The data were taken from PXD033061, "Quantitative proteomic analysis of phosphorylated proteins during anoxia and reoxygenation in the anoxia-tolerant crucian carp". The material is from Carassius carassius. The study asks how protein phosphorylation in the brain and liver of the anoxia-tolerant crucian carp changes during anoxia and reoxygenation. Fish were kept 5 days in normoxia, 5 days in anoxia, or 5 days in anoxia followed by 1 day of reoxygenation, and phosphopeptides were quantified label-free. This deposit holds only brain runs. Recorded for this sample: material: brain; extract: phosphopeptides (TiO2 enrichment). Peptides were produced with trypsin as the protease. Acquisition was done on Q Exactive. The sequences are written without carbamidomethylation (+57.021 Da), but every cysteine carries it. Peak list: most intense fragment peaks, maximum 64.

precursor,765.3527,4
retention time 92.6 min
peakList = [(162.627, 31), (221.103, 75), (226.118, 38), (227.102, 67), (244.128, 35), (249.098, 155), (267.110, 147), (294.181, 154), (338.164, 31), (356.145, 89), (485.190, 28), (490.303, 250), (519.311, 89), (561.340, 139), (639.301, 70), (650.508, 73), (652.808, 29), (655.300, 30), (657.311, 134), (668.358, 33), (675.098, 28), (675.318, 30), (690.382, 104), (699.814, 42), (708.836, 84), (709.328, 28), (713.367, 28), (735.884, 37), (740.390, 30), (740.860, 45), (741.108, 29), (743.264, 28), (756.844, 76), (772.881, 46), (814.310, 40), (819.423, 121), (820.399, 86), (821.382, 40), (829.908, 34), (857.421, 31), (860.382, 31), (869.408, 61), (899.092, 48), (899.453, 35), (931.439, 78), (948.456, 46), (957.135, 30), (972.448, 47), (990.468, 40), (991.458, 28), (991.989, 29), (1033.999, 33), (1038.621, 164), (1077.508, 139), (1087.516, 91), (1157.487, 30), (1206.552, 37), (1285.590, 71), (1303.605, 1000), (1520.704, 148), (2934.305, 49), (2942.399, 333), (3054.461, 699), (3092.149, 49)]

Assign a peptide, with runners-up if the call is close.
EHALSHISDES[Phospho]LDKIPEEEEEAPVFK, probable; else EHALSHIS[Phospho]DESLDKIPEEEEEAPVFK, unlikely

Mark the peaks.
226.12 (b_4²⁺), 227.10 (internal PE), 244.13 (internal DK), 249.10 (b_2-H2O), 267.11 (b_2), 294.18 (y_2), 338.16 (b_6²⁺), 356.15 (internal PEE), 485.19 (internal PEEE), 490.30 (y_4), 561.34 (y_5), 657.31 (b_6-H2O), 675.32 (b_6), 690.38 (y_6), 708.84 (y_12²⁺), 740.86 (p-H3PO4⁴⁺), 741.11 (p-H3PO4⁴⁺ isotope), 819.42 (y_7), 857.42 (b_8-H2O), 869.41 (b_15-H2O²⁺), 931.44 (y_24³⁺), 948.46 (y_8), 972.45 (b_9-H2O), 990.47 (b_9), 991.46 (b_17²⁺), 1077.51 (y_9), 1206.55 (y_10), 1285.59 (y_11-H2O), 1303.61 (y_11)

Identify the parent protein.
Phosphate transporter (LOC113096334, A0A6P6P942, Carassius auratus), residues 250 to 275.

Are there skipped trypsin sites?
No cut occurred after K14, so the count is 1.